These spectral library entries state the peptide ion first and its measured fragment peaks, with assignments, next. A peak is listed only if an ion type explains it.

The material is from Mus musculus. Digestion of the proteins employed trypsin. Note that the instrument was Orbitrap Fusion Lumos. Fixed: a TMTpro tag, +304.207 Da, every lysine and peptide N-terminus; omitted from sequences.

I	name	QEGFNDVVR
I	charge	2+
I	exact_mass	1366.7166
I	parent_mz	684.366
m/z | Abund | annotation
175.119 | 85.0 | y1
257.161 | 14.0 | y2-NH3
305.214 | 21.5 | cleaved tag
373.256 | 100.0 | y3
405.279 | 12.1 | a1
433.272 | 21.1 | b1
471.255 | 12.4 | y4-NH3
562.315 | 11.1 | b2
585.301 | 13.8 | y5-NH3
602.320 | 11.6 | y5
766.404 | 14.3 | b4
806.416 | 60.1 | y7
935.455 | 16.2 | y8
995.475 | 64.0 | b6
1094.542 | 17.3 | b7
Probability correct: 99%

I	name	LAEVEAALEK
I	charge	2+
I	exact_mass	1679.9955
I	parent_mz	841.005
m/z | Abund | annotation
305.214 | 50.1 | cleaved tag
390.303 | 32.8 | a1
418.298 | 100.0 | b1
451.319 | 80.7 | y1
474.267 | 33.2 | y6-NH3²⁺
489.335 | 48.8 | b2
580.362 | 52.6 | y2
590.382 | 14.4 | a3
618.378 | 91.8 | b3
689.452 | 8.3 | a4
693.446 | 47.6 | y3
717.446 | 49.8 | b4
764.483 | 42.5 | y4
818.494 | 10.0 | y5-NH3
835.520 | 37.0 | y5
846.489 | 65.9 | b5
917.526 | 66.9 | b6
946.549 | 7.8 | y6-H2O
964.562 | 39.1 | y6
988.564 | 83.8 | b7
1063.630 | 27.9 | y7
1101.648 | 35.6 | b8
1192.673 | 17.3 | y8
1230.691 | 29.4 | b9
1263.713 | 29.5 | y9
Probability correct: 99%

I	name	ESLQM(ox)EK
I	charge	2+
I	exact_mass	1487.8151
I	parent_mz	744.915
m/z | Abund | annotation
305.214 | 59.2 | cleaved tag
406.261 | 27.5 | a1
434.257 | 75.4 | b1
451.319 | 83.2 | y1
493.291 | 9.2 | a2
521.288 | 65.7 | b2
580.362 | 54.3 | y2
606.376 | 25.3 | a3
616.360 | 10.0 | b3-H2O
634.372 | 72.8 | b3
663.398 | 65.3 | y3-CH4SO
727.396 | 31.7 | y3
734.435 | 31.4 | a4
762.430 | 100.0 | b4
791.457 | 36.7 | y4-CH4SO
845.465 | 23.3 | b5-CH4SO
904.542 | 12.2 | y5-CH4SO
909.463 | 9.7 | b5
974.508 | 42.6 | b6-CH4SO
991.568 | 45.0 | y6-CH4SO
1038.509 | 10.4 | b6
1055.573 | 10.6 | y6
Probability correct: 99%

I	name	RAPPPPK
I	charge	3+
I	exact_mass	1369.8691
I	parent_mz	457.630
m/z | Abund | annotation
112.087 | 6.5 | R-NH3 immonium
195.113 | 8.6 | int. PP
274.690 | 6.9 | y2²⁺
305.214 | 31.4 | cleaved tag
451.320 | 44.8 | y1
460.788 | 8.0 | b6²⁺
461.316 | 24.5 | b1
504.357 | 16.5 | a2
515.326 | 100.0 | b2-NH3
532.352 | 8.6 | b2
548.373 | 82.3 | y2
612.379 | 20.7 | b3-NH3
629.405 | 20.4 | b3
645.425 | 57.5 | y3
726.458 | 62.8 | b4
742.477 | 39.4 | y4
823.511 | 67.6 | b5
839.533 | 23.8 | y5
Probability correct: 99%

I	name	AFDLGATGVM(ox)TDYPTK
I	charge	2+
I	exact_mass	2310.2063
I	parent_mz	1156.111
m/z | Abund | annotation
305.213 | 11.9 | cleaved tag
348.256 | 9.2 | a1
376.250 | 37.1 | b1
451.318 | 34.9 | y1
495.323 | 9.2 | a2
523.319 | 20.1 | b2
638.345 | 72.2 | b3
649.419 | 100.0 | y3
751.431 | 18.3 | b4
808.449 | 20.4 | b5
812.481 | 54.2 | y4
879.487 | 32.5 | b6
927.508 | 10.5 | y5
980.534 | 13.0 | b7
1037.550 | 13.3 | b8
1111.592 | 11.4 | y7-CH4SO
1136.625 | 17.9 | b9
1435.733 | 13.0 | b12-CH4SO
Probability correct: 99%